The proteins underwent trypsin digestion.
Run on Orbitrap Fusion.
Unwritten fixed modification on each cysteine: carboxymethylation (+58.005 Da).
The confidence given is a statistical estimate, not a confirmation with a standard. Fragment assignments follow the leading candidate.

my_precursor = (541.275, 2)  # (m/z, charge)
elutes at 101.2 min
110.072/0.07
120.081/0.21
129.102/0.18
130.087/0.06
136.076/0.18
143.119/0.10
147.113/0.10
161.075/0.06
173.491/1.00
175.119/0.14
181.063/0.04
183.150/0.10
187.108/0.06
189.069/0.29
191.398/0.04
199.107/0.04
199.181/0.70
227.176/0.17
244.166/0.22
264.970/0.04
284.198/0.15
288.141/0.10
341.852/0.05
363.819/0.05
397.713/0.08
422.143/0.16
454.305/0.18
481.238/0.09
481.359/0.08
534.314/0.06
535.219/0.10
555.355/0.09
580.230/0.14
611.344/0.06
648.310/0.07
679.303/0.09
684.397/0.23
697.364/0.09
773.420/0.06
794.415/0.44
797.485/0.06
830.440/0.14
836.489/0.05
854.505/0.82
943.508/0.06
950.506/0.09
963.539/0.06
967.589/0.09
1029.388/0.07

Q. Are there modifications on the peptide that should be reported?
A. No reportable modification.

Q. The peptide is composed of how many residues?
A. Residue count: 9.

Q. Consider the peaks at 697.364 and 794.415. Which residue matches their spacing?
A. The gap amounts to 97.051; the matching residue is proline (P) at residue mass 97.053.

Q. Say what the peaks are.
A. {"147.113": "y(1)", "697.364": "y(5)", "794.415": "y(6)", "397.713": "y(6)^2", "950.506": "y(8)", "189.069": "b(2)", "288.141": "b(3)", "129.102": "y(1)-H2O", "130.087": "y(1)-NH3", "161.075": "a(2)", "136.076": "imm. Y"}

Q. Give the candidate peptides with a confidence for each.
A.
1. MGVPYCIIK: 0.99
Likely also present: LLGIETPLPK [z=2] - b(2) 227.176, y(2) 244.166, b(3) 284.198, y(4) 454.305, y(5) 555.355, y(6) 684.397, y(7) 797.485, y(8) 854.505, y(9) 967.589